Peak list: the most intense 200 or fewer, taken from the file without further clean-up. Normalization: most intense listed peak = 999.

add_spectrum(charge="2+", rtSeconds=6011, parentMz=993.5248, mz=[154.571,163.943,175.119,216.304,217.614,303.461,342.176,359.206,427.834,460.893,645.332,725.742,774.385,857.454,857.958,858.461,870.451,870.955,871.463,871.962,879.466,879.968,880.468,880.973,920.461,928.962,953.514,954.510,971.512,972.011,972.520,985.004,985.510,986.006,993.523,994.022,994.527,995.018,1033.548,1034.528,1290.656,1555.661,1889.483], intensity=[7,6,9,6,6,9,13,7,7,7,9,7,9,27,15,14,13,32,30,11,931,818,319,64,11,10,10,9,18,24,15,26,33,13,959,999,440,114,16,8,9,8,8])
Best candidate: LDPTRIQEIFQGQTPSR [90%]
Formula: C86H140N26O28 | Share of listed intensity explained: 94% | Cleavages seen: 7 of 16 | Source protein: CotJC protein (BATR1942_10415, A0ABM5LYM1) | Position in protein: 234-250 | Precursor neutral mass: 1985.035 Da | Order not shown by the fragments: L1-D2, P3-I6, Q7-E8, F10-Q11, G12-T14, P15-S16
Fragment ions:
mz,ion
175.12,y_1
342.18,y_3-NH3
359.21,y_3
645.33,y_6
870.45,y_15-H2O(2+)
870.96,y_15-NH3(2+)
871.46,y_15-NH3(2+) M+1
871.96,y_15-NH3(2+) M+2
879.47,y_15(2+)
879.97,y_15(2+) M+1
880.47,y_15(2+) M+2
880.97,y_15(2+) M+3
920.46,y_8
953.51,b_8
954.51,b_8 M+1
985.00,precursor-NH3(2+)
985.51,precursor-NH3(2+) M+1
986.01,precursor-NH3(2+) M+2
993.52,precursor(2+)
994.02,precursor(2+) M+1
994.53,precursor(2+) M+2
1033.55,y_9
1290.66,y_11

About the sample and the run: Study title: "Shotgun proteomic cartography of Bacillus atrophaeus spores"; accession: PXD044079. Organism: Bacillus atrophaeus ATCC 9372. The digesting enzyme was trypsin. The experiment used Q Exactive HF as its mass spectrometer.